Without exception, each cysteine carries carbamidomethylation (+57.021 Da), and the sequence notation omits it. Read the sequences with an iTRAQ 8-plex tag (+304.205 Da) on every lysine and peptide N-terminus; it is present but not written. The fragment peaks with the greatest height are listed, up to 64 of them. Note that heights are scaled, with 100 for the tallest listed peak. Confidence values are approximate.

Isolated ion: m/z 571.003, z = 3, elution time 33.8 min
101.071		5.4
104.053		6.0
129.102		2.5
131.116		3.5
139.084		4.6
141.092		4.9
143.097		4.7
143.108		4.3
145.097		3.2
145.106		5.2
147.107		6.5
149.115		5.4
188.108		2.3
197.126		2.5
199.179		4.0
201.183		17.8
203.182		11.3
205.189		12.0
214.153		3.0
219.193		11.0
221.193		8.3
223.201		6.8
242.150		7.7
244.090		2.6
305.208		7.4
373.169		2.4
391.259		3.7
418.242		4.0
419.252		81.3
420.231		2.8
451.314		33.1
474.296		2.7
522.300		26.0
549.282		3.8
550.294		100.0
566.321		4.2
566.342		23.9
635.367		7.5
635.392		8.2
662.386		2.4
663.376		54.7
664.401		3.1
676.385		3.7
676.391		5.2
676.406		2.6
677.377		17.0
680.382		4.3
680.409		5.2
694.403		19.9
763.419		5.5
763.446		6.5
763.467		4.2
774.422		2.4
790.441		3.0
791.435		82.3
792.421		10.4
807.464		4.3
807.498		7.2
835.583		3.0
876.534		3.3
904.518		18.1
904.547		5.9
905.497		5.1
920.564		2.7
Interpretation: NMLQLLQDK - very high, 99%
Mods: only the fixed ones; Elemental formula: C61[13C]14H131N19[15N]2O21S; Calculated monoisotopic mass: 1709.9960 Da; Share of listed intensity explained: 68%; Backbone bonds with an ion: 8 of 8; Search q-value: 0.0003; Protein match: Interferon-induced GTP-binding protein Mx1 (MX1, A0ABI7XYM1); Position in protein: 675-683; Order not shown by the fragments: none
Assigned peaks: 451.314 (y1), 566.342 (y2), 694.403 (y3), 920.564 (y5), 419.252 (b1), 550.294 (b2), 663.376 (b3), 791.435 (b4), 904.518 (b5), 676.391 (y3-H2O), 677.377 (y3-NH3), 391.259 (a1), 522.300 (a2), 214.153 (internal LQ-CO), 242.150 (internal LQ), 244.090 (internal QD), 101.071 (imm(Q)), 104.053 (imm(M)), 305.208 (whole tag)

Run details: organism=Felis catus. Sample conditions: time: 7 days post-infection. Digest: trypsin. The measurements were made on TripleTOF 5600.